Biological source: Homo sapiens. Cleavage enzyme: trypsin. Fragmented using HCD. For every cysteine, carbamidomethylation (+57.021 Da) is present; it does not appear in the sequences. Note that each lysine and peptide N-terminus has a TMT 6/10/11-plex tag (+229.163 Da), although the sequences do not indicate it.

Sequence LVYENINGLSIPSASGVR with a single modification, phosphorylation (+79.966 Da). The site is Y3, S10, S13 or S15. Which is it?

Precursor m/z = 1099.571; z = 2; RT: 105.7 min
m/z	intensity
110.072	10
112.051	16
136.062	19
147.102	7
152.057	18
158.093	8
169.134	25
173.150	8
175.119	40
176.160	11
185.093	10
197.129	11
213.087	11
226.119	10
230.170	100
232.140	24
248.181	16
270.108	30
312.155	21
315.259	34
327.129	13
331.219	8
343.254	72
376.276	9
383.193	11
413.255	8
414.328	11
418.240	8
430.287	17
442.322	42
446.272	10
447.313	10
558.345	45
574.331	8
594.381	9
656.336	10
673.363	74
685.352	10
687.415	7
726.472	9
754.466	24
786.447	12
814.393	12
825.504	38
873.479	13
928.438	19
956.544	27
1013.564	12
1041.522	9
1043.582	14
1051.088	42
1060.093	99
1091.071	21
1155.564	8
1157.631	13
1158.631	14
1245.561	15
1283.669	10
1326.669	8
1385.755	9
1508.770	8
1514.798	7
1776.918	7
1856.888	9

The site turns out to be Y3: LVY[+79.9663]ENINGLSIPSASGVR. Ion evidence (y9 at 873.479, y11 at 1043.582 and y12 at 1157.631) fits Y3, not S10. It is Y3, and not S13, that fits y7 at 673.363, y9 at 873.479 and y11 at 1043.582. The evidence from y7 at 673.363, y9 at 873.479 and y11 at 1043.582 fits Y3 and not S15.

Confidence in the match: 0.90
Assignments:
175.119,y1 +R
418.240,y4 +SGV
673.363,y7 +PSA
786.447,y8 +I
873.479,y9 +S
1043.582,y11 +GL
1157.631,y12 +N
343.254,b1 +L
442.322,b2 +V
685.352,b3 +Y[+79.9663]
814.393,b4 +E
928.438,b5 +N
1041.522,b6 +I
1155.564,b7 +N
158.093,y1-NH3
656.336,y7-NH3
1508.770,b11-NH3
315.259,a1
414.328,a2
1091.071,p-NH3^2
230.170,whole tag
1158.631,y12+i